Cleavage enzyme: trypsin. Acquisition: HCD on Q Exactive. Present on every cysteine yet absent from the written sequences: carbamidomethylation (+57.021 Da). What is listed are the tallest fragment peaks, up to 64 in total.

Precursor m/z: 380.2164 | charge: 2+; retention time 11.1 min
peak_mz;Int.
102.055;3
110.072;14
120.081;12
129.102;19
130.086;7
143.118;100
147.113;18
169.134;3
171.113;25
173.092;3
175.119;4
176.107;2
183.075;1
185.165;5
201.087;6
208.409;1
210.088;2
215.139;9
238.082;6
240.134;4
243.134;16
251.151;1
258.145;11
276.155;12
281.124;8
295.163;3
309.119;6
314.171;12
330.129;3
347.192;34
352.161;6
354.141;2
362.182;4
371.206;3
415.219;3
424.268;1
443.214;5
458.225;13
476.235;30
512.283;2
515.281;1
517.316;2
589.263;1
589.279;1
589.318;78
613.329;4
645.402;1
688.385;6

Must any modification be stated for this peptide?
No, none.

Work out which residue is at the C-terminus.
Lysine, K.

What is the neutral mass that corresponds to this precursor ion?
The neutral mass is 758.418 Da, from (m/z − 1.00728) × 2.

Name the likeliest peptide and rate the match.
AVIEAEK
Posterior probability: 99%

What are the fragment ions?
143.118 is a2+; 589.318 is y5+; 347.192 is y3+; 476.235 is y4+; 171.113 is b2+; 129.102 is y1-H2O+; 147.113 is y1+; 243.134 is int. IE; 458.225 is y4-H2O+; 276.155 is y2+; 314.171 is int. IEA; 258.145 is y2-H2O+; 215.139 is int. IE-CO; 130.086 is y1-NH3+; 688.385 is y6+; 201.087 is int. EA; 443.214 is int. IEAE; 295.163 is y5++; 330.129 is int. EAE; 102.055 is immonium E; 173.092 is int. EA-CO; 183.075 is int. EA-H2O